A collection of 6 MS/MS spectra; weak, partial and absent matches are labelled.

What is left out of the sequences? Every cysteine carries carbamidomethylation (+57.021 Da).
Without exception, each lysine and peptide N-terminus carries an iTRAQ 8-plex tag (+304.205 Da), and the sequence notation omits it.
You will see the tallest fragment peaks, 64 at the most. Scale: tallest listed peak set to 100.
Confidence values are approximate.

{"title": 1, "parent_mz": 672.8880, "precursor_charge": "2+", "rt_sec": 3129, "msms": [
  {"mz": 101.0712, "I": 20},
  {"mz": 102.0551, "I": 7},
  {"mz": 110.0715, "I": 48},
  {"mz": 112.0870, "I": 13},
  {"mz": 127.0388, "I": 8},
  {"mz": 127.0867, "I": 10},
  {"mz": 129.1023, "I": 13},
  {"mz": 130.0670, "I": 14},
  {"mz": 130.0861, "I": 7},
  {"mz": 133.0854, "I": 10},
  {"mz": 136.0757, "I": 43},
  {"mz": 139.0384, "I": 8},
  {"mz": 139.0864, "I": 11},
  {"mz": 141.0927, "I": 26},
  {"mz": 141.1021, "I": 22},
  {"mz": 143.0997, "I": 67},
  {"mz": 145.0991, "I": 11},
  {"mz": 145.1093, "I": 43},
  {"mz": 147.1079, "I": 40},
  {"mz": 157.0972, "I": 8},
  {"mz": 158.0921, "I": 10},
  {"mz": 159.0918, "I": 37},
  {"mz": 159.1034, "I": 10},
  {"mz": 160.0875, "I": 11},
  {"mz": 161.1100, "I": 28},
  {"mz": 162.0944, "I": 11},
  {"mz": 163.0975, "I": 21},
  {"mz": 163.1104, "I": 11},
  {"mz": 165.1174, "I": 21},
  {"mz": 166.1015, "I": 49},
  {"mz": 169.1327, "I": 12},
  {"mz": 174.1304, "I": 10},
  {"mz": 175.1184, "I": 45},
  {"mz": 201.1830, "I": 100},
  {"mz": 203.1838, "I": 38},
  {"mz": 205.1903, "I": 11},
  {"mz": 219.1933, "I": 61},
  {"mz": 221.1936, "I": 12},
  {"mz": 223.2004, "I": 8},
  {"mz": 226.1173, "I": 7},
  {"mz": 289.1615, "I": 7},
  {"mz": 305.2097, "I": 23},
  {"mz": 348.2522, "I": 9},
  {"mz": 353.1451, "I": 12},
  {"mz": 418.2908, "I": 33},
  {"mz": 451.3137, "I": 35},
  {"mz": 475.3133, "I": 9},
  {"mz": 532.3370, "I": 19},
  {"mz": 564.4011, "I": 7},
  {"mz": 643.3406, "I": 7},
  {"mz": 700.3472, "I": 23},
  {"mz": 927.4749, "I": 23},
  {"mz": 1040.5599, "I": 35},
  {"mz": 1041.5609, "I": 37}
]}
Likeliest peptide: LNLGPAWGGR (0.99)
PTMs: only the fixed ones
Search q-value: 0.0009
Measured neutral mass: 1343.761 Da
Annotation:
112.0870,immonium R-NH3
158.0921,y1-NH3
159.0918,immonium W
175.1184,y1
289.1615,y3
305.2097,whole tag
418.2908,b1
532.3370,b2
700.3472,y7
927.4749,y9

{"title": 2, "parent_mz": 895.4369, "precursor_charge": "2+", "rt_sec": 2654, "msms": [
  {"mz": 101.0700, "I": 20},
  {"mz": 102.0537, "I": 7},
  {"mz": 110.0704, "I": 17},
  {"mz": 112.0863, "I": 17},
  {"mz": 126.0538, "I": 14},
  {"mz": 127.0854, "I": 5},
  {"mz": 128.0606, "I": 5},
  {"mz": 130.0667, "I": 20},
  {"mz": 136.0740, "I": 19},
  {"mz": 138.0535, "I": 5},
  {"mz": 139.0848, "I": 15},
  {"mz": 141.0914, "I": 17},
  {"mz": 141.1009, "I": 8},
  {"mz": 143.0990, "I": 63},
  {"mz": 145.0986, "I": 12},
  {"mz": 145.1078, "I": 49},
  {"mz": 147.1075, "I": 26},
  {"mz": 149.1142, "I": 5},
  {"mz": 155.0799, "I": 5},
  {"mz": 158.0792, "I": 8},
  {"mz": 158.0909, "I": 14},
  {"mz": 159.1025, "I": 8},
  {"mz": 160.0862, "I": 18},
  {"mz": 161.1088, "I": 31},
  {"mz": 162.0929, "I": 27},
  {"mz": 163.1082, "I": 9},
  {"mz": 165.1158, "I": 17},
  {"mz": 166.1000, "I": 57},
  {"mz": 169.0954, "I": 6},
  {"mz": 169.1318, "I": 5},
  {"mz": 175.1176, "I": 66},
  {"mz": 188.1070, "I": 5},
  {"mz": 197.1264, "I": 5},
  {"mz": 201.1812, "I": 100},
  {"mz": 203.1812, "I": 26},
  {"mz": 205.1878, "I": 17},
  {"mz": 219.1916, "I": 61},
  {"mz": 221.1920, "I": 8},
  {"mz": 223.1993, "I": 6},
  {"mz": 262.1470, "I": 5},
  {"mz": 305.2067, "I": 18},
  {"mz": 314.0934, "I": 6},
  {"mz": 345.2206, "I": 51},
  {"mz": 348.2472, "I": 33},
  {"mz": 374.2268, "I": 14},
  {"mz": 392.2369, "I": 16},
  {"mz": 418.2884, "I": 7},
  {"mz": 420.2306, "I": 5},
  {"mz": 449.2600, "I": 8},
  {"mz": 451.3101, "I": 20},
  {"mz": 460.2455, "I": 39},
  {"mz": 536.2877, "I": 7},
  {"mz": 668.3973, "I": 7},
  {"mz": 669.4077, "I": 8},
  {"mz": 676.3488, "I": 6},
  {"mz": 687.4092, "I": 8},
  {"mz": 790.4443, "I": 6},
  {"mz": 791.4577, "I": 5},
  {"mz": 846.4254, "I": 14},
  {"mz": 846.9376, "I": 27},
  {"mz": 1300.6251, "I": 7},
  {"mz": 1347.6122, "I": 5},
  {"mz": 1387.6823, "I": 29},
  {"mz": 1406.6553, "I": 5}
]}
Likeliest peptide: SGSAS[+79.9663]LQSLDDAVR (0.85); alternatively SGSASLQS[+79.9663]LDDAVR (0.10)
These differ only in where the modification sits.
PTMs: phosphorylation on S5
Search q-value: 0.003
Measured neutral mass: 1788.859 Da
Annotation, taking the likeliest candidate:
101.0700,immonium Q
112.0863,immonium R-NH3
158.0909,y1-NH3
175.1176,y1
305.2067,whole tag
345.2206,y3
392.2369,b1
449.2600,b2
460.2455,y4
536.2877,b3
676.3488,b5-H3PO4
846.4254,precursor-H3PO4 2+
1300.6251,y13-H3PO4

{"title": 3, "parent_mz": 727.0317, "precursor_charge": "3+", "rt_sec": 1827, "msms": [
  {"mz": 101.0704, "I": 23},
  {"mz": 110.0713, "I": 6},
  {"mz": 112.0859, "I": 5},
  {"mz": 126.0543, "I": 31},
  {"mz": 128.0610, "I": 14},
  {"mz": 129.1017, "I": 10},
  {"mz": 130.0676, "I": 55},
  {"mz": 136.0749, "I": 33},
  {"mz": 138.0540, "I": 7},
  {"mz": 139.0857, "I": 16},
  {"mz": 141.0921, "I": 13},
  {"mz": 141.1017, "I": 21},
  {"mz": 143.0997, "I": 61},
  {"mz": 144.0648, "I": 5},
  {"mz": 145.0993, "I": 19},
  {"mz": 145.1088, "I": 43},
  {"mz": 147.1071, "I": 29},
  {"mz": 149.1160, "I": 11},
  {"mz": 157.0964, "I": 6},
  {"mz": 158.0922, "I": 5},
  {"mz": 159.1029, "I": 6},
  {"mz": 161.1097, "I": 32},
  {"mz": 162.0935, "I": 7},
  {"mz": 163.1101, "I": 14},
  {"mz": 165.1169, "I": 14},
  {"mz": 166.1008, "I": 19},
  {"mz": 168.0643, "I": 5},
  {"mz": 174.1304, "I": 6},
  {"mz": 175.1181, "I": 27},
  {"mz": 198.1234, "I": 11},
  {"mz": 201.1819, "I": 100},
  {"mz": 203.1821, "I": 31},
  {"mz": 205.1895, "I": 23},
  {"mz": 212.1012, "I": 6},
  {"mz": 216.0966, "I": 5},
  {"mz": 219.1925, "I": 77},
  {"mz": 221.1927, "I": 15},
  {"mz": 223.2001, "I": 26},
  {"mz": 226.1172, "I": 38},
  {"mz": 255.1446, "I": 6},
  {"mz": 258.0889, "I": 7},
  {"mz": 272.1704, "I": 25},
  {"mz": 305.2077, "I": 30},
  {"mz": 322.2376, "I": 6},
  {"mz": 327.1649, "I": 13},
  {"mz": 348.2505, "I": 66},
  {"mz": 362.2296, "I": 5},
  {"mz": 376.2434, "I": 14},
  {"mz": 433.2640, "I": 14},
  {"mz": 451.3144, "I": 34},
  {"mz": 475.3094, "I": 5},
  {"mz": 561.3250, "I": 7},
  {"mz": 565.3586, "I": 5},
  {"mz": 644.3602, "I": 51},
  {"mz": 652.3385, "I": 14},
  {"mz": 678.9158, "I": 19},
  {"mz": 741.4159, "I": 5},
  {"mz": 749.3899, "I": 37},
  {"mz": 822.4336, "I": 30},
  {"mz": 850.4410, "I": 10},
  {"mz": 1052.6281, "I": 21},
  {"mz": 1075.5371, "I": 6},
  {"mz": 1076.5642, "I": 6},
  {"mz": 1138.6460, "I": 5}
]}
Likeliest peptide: QQT[+79.9663]PPPAPQTPGGTYVR (0.99)
PTMs: phosphorylation on T3
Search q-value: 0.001
Measured neutral mass: 2178.073 Da
Annotation:
101.0704,immonium Q
112.0859,immonium R-NH3
136.0749,immonium Y
158.0922,y1-NH3
175.1181,y1
433.2640,b1
561.3250,b2
644.3602,b3-H3PO4
652.3385,y6
741.4159,b4-H3PO4
749.3899,y7
850.4410,y8
1075.5371,y10

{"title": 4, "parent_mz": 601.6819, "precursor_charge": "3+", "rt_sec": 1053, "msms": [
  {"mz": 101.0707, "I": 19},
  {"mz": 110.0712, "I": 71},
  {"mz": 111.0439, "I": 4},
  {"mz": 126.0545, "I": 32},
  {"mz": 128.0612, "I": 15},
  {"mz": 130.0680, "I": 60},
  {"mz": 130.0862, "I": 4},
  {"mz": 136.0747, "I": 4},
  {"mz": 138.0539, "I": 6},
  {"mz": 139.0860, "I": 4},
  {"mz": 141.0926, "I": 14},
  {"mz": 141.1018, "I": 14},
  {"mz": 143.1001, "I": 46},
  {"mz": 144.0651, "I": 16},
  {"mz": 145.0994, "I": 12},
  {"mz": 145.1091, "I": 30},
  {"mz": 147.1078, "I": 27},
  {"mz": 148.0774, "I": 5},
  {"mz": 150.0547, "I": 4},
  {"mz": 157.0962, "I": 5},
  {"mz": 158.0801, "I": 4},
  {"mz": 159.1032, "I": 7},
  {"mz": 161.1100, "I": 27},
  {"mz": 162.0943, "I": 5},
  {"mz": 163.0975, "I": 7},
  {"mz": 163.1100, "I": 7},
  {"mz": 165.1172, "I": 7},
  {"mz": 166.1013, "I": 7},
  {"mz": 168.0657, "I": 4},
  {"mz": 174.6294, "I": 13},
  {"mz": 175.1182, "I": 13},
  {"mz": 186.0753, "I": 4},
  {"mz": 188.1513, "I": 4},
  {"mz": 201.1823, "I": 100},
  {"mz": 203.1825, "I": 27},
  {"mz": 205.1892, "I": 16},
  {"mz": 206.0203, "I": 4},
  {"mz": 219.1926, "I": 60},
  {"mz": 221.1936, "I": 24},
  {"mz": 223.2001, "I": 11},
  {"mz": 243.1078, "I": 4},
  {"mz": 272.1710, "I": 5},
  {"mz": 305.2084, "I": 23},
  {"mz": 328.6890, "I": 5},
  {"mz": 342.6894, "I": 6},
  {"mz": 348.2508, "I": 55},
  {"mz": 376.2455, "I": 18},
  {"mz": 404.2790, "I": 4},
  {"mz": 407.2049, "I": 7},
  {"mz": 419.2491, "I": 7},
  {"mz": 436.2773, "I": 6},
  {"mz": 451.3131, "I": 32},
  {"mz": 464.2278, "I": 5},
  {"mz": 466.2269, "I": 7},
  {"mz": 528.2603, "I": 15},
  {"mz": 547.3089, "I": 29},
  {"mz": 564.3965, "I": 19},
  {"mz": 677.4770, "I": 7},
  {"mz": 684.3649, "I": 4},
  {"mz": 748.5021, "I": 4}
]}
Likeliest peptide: NQHENQAILK (0.99)
PTMs: only the fixed ones
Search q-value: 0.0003
Measured neutral mass: 1802.024 Da
Annotation:
101.0707,immonium Q
110.0712,immonium H
305.2084,whole tag
342.6894,b3 2+
407.2049,b4 2+
419.2491,b1
451.3131,y1
464.2278,b5 2+
528.2603,b6 2+
547.3089,b2
564.3965,y2
677.4770,y3
684.3649,b3

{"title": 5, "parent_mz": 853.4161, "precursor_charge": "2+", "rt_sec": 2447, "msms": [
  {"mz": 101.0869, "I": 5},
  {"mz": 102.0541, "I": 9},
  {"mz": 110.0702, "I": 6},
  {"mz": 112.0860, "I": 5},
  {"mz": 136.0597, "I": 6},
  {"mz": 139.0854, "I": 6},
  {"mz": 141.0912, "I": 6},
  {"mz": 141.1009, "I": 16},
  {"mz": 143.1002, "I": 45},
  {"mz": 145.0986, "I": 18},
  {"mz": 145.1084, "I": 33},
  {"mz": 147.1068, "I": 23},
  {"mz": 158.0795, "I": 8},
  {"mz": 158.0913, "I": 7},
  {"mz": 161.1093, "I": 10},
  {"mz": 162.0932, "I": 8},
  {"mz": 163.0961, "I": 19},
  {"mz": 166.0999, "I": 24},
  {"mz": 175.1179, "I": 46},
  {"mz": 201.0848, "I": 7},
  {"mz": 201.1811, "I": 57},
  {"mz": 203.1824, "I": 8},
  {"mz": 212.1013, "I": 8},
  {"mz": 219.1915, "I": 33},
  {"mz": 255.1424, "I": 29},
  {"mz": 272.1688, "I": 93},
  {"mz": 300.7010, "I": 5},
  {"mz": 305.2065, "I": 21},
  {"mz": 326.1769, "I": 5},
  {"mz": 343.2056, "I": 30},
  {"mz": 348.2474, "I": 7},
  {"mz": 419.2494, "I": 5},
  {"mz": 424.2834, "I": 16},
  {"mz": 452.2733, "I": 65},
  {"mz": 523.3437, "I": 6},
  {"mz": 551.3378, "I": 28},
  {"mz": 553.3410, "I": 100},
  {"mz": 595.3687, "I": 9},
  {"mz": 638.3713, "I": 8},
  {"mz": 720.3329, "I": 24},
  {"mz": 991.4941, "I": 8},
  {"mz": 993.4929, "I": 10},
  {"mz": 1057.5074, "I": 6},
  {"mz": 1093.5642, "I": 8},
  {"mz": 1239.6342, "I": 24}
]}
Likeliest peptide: FVSSM[+15.9949]NS[+79.9663]PLAPR (0.75); alternatively FVSS[+79.9663]M[+15.9949]NSPLAPR (0.20)
These differ only in where the modification sits.
Measured neutral mass: 1704.818 Da
Annotation, taking the likeliest candidate:
112.0860,immonium R-NH3
158.0913,y1-NH3
175.1179,y1
255.1424,y2-NH3
272.1688,y2
326.1769,y3-NH3
343.2056,y3
424.2834,a1
452.2733,b1
523.3437,a2
551.3378,b2
553.3410,y5
638.3713,b3
720.3329,y6
1057.5074,y10-H3PO4

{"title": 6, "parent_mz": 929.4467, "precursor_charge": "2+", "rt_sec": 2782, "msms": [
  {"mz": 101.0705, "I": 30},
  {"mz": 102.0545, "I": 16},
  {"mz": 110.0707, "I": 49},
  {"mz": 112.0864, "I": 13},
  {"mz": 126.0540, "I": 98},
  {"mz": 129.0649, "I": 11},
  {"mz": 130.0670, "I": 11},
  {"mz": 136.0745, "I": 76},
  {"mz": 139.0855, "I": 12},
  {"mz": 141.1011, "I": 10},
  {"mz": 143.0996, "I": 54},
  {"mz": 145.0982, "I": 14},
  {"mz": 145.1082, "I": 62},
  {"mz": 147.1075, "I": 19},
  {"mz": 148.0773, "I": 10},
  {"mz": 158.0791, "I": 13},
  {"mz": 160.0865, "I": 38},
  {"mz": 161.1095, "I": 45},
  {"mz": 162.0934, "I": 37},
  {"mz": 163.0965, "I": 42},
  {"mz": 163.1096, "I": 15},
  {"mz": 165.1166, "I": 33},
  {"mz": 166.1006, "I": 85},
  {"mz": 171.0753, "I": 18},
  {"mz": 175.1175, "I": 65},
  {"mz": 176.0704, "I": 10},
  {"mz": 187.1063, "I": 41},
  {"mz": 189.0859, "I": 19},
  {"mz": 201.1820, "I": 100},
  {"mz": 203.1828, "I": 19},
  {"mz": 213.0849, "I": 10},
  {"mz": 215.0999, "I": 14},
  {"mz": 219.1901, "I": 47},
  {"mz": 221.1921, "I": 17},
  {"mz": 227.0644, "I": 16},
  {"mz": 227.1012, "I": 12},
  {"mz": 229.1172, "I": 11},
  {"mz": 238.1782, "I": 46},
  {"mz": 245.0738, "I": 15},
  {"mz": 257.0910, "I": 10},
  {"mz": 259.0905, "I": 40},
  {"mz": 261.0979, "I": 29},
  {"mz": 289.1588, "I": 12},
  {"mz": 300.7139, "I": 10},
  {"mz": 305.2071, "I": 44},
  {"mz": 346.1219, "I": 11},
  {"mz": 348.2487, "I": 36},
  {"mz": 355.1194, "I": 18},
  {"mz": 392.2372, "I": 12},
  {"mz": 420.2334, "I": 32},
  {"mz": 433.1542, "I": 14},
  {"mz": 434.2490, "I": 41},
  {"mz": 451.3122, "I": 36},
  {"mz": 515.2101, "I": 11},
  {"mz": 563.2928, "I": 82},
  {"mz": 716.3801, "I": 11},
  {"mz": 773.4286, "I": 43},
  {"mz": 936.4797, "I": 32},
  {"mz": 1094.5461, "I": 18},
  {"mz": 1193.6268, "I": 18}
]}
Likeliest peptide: EEPIYTGVSTEDVD (0.90)
PTMs: only the fixed ones
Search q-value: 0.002
Measured neutral mass: 1856.879 Da
Annotation:
102.0545,immonium E
136.0745,immonium Y
215.0999,y2-H2O
305.2071,whole tag
434.2490,b1
563.2928,b2
773.4286,b4
936.4797,b5
1094.5461,b7
1193.6268,b8

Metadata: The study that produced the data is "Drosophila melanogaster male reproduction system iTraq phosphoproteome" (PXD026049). Origin (species): Drosophila melanogaster. Male reproductive systems (testis, accessory gland, ejaculatory duct and bulb) dissected; proteins extracted, digested, iTRAQ-labelled, phosphopeptides enriched with TiO2; LC-MS/MS on Q Exactive HF. Conditions of this sample: material: male reproductive system (testis, accessory gland, ejaculatory duct, ejaculatory bulb); extract: TiO2 phosphopeptide enrichment; mixed conditions: Wolbachia wMel-infected and uninfected males, 3 replicates each. Enzyme: trypsin. The measurements used Q Exactive HF as the mass spectrometer and HCD for fragmentation.